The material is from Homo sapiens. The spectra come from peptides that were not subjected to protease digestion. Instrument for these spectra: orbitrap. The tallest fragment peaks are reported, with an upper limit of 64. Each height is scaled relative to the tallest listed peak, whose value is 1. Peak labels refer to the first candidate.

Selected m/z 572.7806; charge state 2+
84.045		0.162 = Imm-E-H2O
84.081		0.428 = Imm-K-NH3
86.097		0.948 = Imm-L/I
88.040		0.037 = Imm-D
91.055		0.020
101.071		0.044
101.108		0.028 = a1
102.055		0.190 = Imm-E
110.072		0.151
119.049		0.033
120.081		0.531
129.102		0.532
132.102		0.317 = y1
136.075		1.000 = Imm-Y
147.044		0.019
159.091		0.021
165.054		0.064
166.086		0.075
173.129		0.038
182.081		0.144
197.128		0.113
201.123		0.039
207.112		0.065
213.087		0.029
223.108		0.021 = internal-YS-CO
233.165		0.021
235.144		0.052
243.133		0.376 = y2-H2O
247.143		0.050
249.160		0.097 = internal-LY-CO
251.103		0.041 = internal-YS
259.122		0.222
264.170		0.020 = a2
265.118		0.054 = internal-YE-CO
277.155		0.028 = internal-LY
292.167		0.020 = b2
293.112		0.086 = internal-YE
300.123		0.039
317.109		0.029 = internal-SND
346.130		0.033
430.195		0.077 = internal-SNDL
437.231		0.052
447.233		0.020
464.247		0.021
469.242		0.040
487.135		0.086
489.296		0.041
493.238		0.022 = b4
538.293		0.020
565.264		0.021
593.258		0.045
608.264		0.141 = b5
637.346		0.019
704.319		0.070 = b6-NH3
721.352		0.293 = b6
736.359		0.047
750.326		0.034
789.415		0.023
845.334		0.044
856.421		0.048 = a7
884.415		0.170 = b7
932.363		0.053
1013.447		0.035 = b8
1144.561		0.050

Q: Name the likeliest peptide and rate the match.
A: KYSNDLYEL
Estimated confidence: confident, 99%